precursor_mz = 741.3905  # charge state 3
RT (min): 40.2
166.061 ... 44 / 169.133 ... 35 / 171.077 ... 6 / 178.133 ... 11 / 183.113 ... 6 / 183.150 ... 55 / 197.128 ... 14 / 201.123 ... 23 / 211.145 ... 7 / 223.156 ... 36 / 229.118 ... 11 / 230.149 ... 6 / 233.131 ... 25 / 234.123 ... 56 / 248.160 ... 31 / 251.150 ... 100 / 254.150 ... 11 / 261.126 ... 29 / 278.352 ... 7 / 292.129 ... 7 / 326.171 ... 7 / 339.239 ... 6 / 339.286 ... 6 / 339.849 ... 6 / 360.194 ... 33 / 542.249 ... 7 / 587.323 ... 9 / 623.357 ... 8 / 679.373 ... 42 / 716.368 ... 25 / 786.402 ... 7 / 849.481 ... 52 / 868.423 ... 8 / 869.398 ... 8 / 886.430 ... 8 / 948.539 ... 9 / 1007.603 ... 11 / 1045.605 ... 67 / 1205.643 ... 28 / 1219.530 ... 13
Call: M[Oxidation]LVVGAESTIC[Carbamidomethyl]PVGIGGFASIK
Estimated confidence: 90%
Other contenders: nothing close
Modifications: oxidation on M1 and carbamidomethylation on C11
Elemental formula: C98H164N24O30S2
Monoisotopic mass: 2221.1487 Da
Bond coverage: 9 of 21
Order not fixed by the main ion series: M1-L2, V4-A6, S8-I10, G14-I15, G16-K22
Matched peaks: 197.13 [b2-CH4SO]; 201.12 [y4-NH3 2+]; 233.13 [a2]; 254.15 [PVG internal]; 261.13 [b2]; 360.19 [b3]; 587.32 [b6]; 679.37 [y7]; 716.37 [b7]; 849.48 [y9]; 886.43 [b9-H2O]; 948.54 [y10]; 1045.61 [y11]; 1205.64 [y12]

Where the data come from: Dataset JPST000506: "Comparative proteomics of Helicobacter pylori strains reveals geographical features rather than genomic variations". The sample: organism: Helicobacter pylori. Proteins were subjected to digestion with trypsin.